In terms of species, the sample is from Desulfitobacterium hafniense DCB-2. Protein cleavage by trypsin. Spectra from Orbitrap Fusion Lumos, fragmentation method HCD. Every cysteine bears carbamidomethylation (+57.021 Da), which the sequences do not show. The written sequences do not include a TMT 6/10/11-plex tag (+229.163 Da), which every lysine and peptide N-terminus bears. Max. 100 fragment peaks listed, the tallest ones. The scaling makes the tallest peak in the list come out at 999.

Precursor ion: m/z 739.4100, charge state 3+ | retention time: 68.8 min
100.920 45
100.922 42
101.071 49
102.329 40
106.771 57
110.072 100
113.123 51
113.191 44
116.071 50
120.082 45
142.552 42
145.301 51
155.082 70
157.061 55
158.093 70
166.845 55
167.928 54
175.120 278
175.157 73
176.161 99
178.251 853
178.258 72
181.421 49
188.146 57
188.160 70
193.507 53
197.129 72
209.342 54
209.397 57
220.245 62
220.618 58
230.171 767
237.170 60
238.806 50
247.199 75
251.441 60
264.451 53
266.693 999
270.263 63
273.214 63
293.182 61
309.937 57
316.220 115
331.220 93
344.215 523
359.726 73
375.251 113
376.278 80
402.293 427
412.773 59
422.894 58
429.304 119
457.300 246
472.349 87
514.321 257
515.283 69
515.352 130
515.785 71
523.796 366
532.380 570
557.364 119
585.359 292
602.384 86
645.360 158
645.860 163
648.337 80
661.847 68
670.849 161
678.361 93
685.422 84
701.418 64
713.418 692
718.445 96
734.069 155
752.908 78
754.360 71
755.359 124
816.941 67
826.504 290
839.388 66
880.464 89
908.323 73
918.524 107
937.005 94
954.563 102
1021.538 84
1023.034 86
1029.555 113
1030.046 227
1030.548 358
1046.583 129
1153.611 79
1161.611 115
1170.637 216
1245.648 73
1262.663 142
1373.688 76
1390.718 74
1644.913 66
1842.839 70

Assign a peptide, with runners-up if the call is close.
  NIGAQLQTDQAEADKR (prob. 99%)

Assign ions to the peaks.
175.120 y1, 532.380 y2, 266.693 y2++, 718.445 y4, 359.726 y4++, 918.524 y6, 1046.583 y7, 523.796 y7++, 1161.611 y8, 1262.663 y9, 1390.718 y10, 880.464 y14++, 937.005 y15++, 344.215 b1, 457.300 b2, 514.321 b3, 585.359 b4, 713.418 b5, 826.504 b6, 954.563 b7, 1170.637 b9, 158.093 y1-NH3, 515.352 y2-NH3, 701.418 y4-NH3, 1029.555 y7-NH3, 515.283 y7-NH3++, 1373.688 y10-NH3, 1153.611 b9-NH3, 316.220 a1, 429.304 a2, 557.364 a4, 685.422 a5, 101.071 imm. Q, 230.171 intact tag, 515.785 y7-NH3++ M+1

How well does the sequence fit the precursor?
Theoretical m/z 739.4060; mass error +5.4 ppm.

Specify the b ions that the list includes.
b1, b2, b3, b4, b5, b6, b7 and b9.

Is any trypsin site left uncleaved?
1 missed, following K15.

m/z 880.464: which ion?
m/z 880.464 is due to y14++, that is, the last 14 residues (GAQLQTDQAEADKR), charge 2+.